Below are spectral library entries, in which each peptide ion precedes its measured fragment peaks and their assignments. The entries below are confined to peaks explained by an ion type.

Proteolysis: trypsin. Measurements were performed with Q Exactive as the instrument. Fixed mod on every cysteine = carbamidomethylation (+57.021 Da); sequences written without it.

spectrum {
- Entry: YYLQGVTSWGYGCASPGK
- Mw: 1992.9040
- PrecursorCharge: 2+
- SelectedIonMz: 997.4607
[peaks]
147.113: I = 14 "y1", 155.082: I = 3 "internal PG", 159.092: I = 3 "immonium W", 186.088: I = 4 "internal QG", 201.123: I = 3 "internal VT", 204.134: I = 13 "y2", 242.150: I = 27 "internal LQ", 249.160: I = 3 "internal YL-CO", 277.155: I = 8 "internal YL", 283.177: I = 4 "y3-H2O",
285.156: I = 12 "internal QGV", 299.139: I = 99 "a2", 299.171: I = 14 "internal LQG", 301.187: I = 84 "y3", 327.134: I = 100 "b2", 370.208: I = 3 "y4-H2O", 386.203: I = 3 "internal QGVT", 388.219: I = 30 "y4", 398.241: I = 4 "internal LQGV", 405.214: I = 7 "internal YLQ",
440.219: I = 14 "b3", 441.245: I = 2 "y5-H2O", 459.257: I = 14 "y5", 462.236: I = 3 "internal YLQG", 619.287: I = 9 "y6", 625.298: I = 3 "b5", 676.309: I = 33 "y7", 706.354: I = 2 "b6-H2O", 724.365: I = 3 "b6", 839.372: I = 11 "y8",
896.394: I = 44 "y9", 1082.473: I = 25 "y10", 1151.486: I = 2 "y11-H2O", 1169.505: I = 26 "y11", 1270.554: I = 47 "y12", 1369.617: I = 8 "y13", 1426.644: I = 32 "y14", 1537.665: I = 8 "y15-NH3", 1554.697: I = 4 "y15", 1667.775: I = 3 "y16"
}
Match confidence: 99%

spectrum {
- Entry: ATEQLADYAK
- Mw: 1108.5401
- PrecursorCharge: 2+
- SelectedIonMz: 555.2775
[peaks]
84.045: I = 31 "immonium E-H2O", 84.081: I = 17 "immonium K-NH3", 86.097: I = 46 "immonium L/I", 101.072: I = 27 "immonium Q", 102.056: I = 72 "immonium E", 129.102: I = 32 "y1-H2O", 130.086: I = 18 "y1-NH3", 136.076: I = 21 "immonium Y", 145.097: I = 100 "a2", 147.113: I = 51 "y1",
155.082: I = 70 "b2-H2O", 173.092: I = 66 "b2", 185.129: I = 3 "internal LA", 200.139: I = 3 "y2-H2O", 201.123: I = 14 "y2-NH3", 203.103: I = 30 "internal TE-CO", 213.087: I = 13 "internal TE-H2O", 218.150: I = 41 "y2", 231.098: I = 21 "internal TE", 240.098: I = 39 "internal EQ-H2O",
242.150: I = 8 "internal QL", 258.108: I = 23 "internal EQ", 279.098: I = 5 "internal DY", 284.124: I = 30 "b3-H2O", 300.155: I = 18 "internal LAD", 302.134: I = 5 "b3", 350.135: I = 22 "internal ADY", 359.156: I = 10 "internal TEQ", 381.213: I = 53 "y3", 412.182: I = 5 "b4-H2O",
421.172: I = 9 "internal ADYA", 428.214: I = 3 "internal QLAD", 430.193: I = 7 "b4", 496.241: I = 40 "y4", 525.268: I = 3 "b5-H2O", 567.278: I = 85 "y5", 680.362: I = 78 "y6", 790.408: I = 9 "y7-H2O", 791.393: I = 34 "y7-NH3", 808.421: I = 31 "y7",
919.453: I = 12 "y8-H2O", 937.463: I = 34 "y8"
}
Match confidence: 99%

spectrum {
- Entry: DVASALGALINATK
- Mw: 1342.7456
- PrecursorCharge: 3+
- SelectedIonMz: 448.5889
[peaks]
129.102: I = 4 "y1-H2O", 130.087: I = 8 "y1-NH3", 131.082: I = 4 "internal AS-CO", 141.066: I = 3 "internal AS-H2O", 147.113: I = 7 "y1", 157.134: I = 15 "internal AL-CO", 159.077: I = 10 "internal AS", 185.129: I = 4 "internal AL", 187.108: I = 100 "a2", 212.103: I = 23 "internal ASA-H2O",
215.103: I = 27 "b2", 228.134: I = 4 "internal IN", 230.114: I = 10 "internal ASA", 242.150: I = 12 "internal ALG", 248.160: I = 13 "y2", 286.140: I = 4 "b3", 319.198: I = 11 "y3", 355.161: I = 10 "b4-H2O", 355.233: I = 3 "internal LGAL", 400.218: I = 2 "internal INAT",
416.213: I = 4 "y4-NH3", 426.198: I = 8 "b5-H2O", 433.241: I = 26 "y4", 546.325: I = 32 "y5", 659.408: I = 9 "y6", 730.445: I = 4 "y7", 787.468: I = 18 "y8"
}
Match confidence: 99%

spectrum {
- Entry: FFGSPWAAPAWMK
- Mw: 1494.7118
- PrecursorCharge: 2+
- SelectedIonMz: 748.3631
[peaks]
120.081: I = 100 "immonium F", 129.102: I = 13 "y1-H2O", 130.086: I = 3 "y1-NH3", 145.061: I = 4 "internal GS", 147.113: I = 14 "y1", 159.092: I = 15 "immonium W", 169.097: I = 4 "internal AP", 256.144: I = 3 "internal PW-CO", 267.149: I = 48 "a2", 278.153: I = 4 "y2",
284.139: I = 4 "internal PW", 295.144: I = 20 "b2", 352.165: I = 5 "b3", 355.176: I = 12 "internal PWA", 426.214: I = 2 "internal PWAA", 464.233: I = 4 "y3", 486.217: I = 3 "internal PAWM", 632.323: I = 34 "y5", 703.360: I = 13 "y6", 774.395: I = 13 "y7",
960.474: I = 12 "y8", 1057.527: I = 14 "y9"
}
Match confidence: 99%

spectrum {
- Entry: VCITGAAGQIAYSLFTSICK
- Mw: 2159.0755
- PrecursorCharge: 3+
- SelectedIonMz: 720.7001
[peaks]
186.087: I = 32 "internal GQ", 257.124: I = 23 "internal AGQ", 260.106: I = 87 "b2", 307.143: I = 100 "y2", 373.191: I = 20 "b3", 474.237: I = 17 "b4", 507.259: I = 51 "y4", 602.297: I = 17 "b6", 673.333: I = 23 "b7", 755.375: I = 58 "y6",
858.411: I = 29 "b9", 868.463: I = 15 "y7", 937.485: I = 17 "y8-H2O", 955.489: I = 51 "y8", 1118.551: I = 62 "y9", 1189.594: I = 50 "y10"
}
Match confidence: 99%